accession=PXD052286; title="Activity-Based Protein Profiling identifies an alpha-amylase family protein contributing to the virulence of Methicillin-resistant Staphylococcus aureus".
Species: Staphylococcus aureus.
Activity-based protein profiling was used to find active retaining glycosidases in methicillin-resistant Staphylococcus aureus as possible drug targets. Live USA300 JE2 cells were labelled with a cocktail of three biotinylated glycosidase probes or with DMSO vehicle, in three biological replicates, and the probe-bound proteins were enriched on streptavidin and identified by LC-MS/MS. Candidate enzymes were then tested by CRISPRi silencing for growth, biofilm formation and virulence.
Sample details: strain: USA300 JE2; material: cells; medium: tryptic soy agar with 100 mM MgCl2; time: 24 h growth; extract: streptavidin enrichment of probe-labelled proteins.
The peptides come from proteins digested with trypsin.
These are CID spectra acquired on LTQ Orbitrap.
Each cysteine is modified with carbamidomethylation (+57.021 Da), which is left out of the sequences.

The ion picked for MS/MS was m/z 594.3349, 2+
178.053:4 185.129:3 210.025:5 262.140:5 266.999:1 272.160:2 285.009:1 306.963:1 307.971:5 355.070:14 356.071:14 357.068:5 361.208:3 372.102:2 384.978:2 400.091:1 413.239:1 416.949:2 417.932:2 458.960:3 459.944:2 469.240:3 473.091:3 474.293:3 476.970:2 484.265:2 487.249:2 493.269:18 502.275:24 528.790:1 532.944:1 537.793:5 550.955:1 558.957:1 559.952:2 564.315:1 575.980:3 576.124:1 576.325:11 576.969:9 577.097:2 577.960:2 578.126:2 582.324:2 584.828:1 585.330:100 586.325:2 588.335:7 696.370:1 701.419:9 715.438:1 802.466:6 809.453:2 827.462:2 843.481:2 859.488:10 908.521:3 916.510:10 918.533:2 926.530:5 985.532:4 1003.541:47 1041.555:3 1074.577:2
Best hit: LASGGTLNLVDK, 0.99
Elemental formula: C51H90N14O18
Calculated monoisotopic mass: 1186.6558 Da
Explained intensity: 71%
Cleavages seen: 11 of 11
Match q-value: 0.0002
Measured neutral mass: 1186.655 Da
Peptide ends: one end was not made by the enzyme
Order not fixed by the main ion series: none
Labelled peaks: b2 at 185.13; y2 at 262.14; b3 at 272.16; y3 at 361.21; b6-H2O at 469.24; y4 at 474.29; b6 at 487.25; y10-H2O++ at 493.27; y10++ at 502.28; y11-H2O++ at 528.79; y11++ at 537.79; b7-H2O at 582.32; p-H2O++ at 585.33; y5 at 588.34; b8-H2O at 696.37; y6 at 701.42; y7 at 802.47; b9-H2O at 809.45; b9 at 827.46; y8 at 859.49; b10-H2O at 908.52; y9 at 916.51; b10 at 926.53; y10-H2O at 985.53; y10 at 1003.54; b11 at 1041.56; y11 at 1074.58